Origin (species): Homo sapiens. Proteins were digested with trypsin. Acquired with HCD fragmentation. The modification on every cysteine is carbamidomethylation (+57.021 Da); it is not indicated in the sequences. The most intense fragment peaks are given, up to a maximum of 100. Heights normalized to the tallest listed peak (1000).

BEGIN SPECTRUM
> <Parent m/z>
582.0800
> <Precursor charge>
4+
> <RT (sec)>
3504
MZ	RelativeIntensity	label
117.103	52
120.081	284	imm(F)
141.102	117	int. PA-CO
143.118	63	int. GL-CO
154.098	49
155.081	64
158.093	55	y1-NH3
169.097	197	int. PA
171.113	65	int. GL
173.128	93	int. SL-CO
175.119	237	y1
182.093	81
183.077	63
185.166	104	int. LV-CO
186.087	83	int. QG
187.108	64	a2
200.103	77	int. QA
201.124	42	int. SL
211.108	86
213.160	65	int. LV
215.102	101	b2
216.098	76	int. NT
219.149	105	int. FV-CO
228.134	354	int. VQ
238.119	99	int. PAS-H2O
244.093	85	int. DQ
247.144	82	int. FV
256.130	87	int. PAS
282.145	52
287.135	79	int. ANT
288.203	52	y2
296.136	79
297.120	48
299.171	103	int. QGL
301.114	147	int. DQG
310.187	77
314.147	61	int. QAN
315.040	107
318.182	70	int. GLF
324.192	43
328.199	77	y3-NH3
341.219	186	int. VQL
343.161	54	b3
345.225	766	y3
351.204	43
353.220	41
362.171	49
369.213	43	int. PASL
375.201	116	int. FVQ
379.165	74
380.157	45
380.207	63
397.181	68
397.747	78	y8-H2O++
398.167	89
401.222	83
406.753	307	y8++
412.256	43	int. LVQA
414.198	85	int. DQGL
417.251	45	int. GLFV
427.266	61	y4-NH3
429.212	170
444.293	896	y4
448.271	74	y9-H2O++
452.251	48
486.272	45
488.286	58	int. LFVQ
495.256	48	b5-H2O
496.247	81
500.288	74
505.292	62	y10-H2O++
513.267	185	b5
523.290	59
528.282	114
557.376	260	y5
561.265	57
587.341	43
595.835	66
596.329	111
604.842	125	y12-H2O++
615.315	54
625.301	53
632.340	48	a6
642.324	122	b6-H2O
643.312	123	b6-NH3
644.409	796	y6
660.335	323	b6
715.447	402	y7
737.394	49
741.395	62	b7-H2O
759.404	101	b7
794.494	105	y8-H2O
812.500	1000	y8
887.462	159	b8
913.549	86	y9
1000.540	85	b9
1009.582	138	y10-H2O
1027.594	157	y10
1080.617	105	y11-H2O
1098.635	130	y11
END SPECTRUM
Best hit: VDQGLFVQLVQANTPASLVGLR [0.99]
Modifications: none
Formula: C104H173N29O31
Theoretical neutral mass: 2324.2852 Da
Mass error: +2.4 ppm
Intensity explained: 82%
Protein's organism: Homo sapiens
Order not shown by the fragments: V1-D2, G4-L5, V10-Q11